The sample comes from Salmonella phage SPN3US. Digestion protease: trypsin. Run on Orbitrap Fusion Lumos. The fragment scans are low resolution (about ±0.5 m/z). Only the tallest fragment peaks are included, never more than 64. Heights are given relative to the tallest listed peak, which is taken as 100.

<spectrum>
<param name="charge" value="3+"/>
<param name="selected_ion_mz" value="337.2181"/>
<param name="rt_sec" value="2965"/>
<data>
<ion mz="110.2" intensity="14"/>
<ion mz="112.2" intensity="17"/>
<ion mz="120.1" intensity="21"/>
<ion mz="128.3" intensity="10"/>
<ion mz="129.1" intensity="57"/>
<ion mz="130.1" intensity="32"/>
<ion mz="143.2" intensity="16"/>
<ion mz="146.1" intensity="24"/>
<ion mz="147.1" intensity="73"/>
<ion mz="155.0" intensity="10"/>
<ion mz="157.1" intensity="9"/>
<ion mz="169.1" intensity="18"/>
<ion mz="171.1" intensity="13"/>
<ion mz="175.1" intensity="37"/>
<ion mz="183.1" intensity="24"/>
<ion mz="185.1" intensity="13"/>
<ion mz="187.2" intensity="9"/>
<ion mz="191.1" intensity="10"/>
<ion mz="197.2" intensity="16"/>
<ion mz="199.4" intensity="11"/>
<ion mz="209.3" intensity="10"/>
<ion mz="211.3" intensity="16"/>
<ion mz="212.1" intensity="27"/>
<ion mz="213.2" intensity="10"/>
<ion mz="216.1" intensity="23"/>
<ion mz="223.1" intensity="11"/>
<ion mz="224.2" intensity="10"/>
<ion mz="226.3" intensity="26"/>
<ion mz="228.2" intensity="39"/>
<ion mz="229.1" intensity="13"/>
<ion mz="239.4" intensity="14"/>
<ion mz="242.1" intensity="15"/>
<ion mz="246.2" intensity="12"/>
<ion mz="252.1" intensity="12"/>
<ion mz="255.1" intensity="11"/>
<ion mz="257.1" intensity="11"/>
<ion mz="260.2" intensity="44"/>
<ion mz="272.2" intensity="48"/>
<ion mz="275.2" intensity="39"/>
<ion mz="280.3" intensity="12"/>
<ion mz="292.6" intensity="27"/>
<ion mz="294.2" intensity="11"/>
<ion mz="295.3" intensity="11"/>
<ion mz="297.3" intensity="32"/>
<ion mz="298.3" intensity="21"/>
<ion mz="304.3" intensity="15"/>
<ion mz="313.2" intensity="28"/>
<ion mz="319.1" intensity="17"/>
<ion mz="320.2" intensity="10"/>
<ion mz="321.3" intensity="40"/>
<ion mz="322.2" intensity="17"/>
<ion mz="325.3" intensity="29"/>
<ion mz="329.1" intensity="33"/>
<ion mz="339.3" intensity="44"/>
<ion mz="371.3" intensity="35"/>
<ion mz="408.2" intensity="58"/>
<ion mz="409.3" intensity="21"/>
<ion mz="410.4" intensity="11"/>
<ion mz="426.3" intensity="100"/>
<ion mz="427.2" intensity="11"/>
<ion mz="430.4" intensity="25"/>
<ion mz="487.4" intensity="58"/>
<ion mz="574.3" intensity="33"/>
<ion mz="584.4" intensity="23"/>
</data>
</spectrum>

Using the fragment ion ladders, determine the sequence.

With m/z 337.2181 and charge 3+, the precursor has a neutral mass of 1008.632 Da.

The y series goes from the C-terminus, and its starting value is water plus a proton (19.018):
y1 147.1: +128.1 = K/Q
y2 260.2: +113.1 = L/I
y4 430.4: +170.2 = maybe A + V, or G + L/I; order not shown
y5 487.4: +57.0 = G
y6 584.4: +97.0 = P
MH+ - last y ion: 425.2 = an unresolved gap

b ladder, starting at 1.007 for a proton, read from the N-terminus:
b2 226.3: +225.3 = maybe K/Q + P; order not shown
b3 339.3: +113.0 = L/I
b4 426.3: +87.0 = S

That gives <gap 225.3>LSPG<gap 170.2>L(K/Q); these steps do not settle the rest. Mass does not tell L from I, so L stands for either.

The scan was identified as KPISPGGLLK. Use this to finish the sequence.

KP weighs 225.148, for the gap of 225.3.
GL weighs 170.106, for the gap of 170.2.
Calculated mass 1008.633 Da; observed 1008.632 Da.

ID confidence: confident, 99%
Annotation: 129.1 y(1)-H2O, 147.1 y(1), 226.3 b(2), 260.2 y(2), 321.3 b(3)-H2O, 339.3 b(3), 426.3 b(4), 427.2 b(4) isotope, 430.4 y(4), 487.4 y(5), 584.4 y(6)